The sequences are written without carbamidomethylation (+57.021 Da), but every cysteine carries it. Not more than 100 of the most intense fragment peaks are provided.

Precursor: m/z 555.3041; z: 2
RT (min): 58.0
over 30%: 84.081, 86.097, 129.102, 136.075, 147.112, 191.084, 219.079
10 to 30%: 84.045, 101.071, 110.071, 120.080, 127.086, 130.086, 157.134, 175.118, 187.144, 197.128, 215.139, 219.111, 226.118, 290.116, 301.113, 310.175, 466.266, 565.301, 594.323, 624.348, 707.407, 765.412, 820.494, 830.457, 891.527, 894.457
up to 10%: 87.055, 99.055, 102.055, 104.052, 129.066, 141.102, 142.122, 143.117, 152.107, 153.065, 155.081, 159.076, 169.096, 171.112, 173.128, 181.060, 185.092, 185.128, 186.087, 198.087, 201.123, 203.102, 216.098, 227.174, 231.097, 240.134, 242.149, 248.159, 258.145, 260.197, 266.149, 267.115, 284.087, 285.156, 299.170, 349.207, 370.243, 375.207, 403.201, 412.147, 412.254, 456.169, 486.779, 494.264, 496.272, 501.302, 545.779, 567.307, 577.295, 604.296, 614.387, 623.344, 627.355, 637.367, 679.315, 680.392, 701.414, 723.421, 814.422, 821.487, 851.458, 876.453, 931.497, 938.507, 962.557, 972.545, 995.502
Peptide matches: {"M[Oxidation]AAIIQGVYK": "near certain"}
Monoisotopic mass: 1108.5951 Da
Precursor error: -1.3 ppm
Cleavages seen: 8 of 9
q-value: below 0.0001
Protein: ACAD10 (MEDL_20494, A0A8S3RDD0)
Position in protein: 490-499
Protein's organism: Mytilus edulis
Observed mass: 1108.594 Da
Order taken from the database: G7-V8
Fragment ions: 84.045 is imm. Q-NH3 | 84.081 is imm. K-NH3 | 86.097 is imm. L/I | 101.071 is imm. Q | 104.052 is imm. M | 129.102 is y1-H2O | 130.086 is y1-NH3 | 136.075 is imm. Y | 147.112 is y1 | 155.081 is b2-CH4SO | 191.084 is a2 | 219.079 is b2 | 226.118 is b3-CH4SO | 285.156 is int(QGV) | 290.116 is b3 | 299.170 is int(IQG) | 310.175 is y2 | 375.207 is a4 | 403.201 is b4 | 412.254 is int(IIQG) | 466.266 is y4 | 577.295 is y5-NH3 | 594.323 is y5 | 637.367 is b7-CH4SO | 707.407 is y6 | 820.494 is y7 | 891.527 is y8 | 962.557 is y9

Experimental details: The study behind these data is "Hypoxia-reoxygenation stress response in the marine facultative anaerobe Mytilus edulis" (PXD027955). Derived from Mytilus edulis. Sample conditions: material: digestive gland mitochondria; extract: phosphoprotein enrichment; treatment: normoxic control. Cleaved with trypsin. These spectra were measured on Q Exactive.